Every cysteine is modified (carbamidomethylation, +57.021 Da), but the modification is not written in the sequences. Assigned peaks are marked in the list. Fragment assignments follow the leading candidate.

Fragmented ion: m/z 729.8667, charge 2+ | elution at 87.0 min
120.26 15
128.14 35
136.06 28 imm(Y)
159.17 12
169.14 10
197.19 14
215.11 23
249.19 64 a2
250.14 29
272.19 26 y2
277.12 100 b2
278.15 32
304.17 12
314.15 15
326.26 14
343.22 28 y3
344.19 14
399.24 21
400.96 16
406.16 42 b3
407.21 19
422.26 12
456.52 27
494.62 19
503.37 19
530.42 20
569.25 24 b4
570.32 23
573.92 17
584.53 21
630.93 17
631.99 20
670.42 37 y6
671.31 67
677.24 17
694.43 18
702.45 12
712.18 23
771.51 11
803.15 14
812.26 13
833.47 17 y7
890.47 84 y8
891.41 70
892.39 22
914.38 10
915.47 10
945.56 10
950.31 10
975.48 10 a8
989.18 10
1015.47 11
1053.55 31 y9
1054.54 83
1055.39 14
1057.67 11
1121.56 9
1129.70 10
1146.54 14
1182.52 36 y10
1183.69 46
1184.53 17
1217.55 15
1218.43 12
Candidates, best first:
1. FEEYGYTLIAPR (confidence 0.99)
Modified residues: none; Monoisotopic mass: 1457.7191 Da; Matched intensity: 34%; Backbone bonds with an ion: 7 of 11; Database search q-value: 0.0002; Source protein: Voltage-dependent calcium channel subunit alpha-2/delta-1a isoform X1 (cacna2d1a, A0A8M3ARM5); Precursor neutral mass: 1457.719 Da; Stretches of unproven order: F1-E2, T7-I9, P11-R12

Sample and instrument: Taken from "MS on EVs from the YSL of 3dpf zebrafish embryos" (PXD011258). This one is from Danio rerio. Embryos dissociated with collagenase I; exosomes isolated from supernatant by ultracentrifugation; GFP-trap enrichment; nanoLC C18 100 min gradient on Orbitrap Fusion, HCD with ion trap MS2. Recorded for this sample: material: extracellular vesicles. Enzyme: trypsin. The spectra come from LTQ Orbitrap, and fragmentation was by HCD. Fragment masses are of low resolution, good to about 0.5 m/z.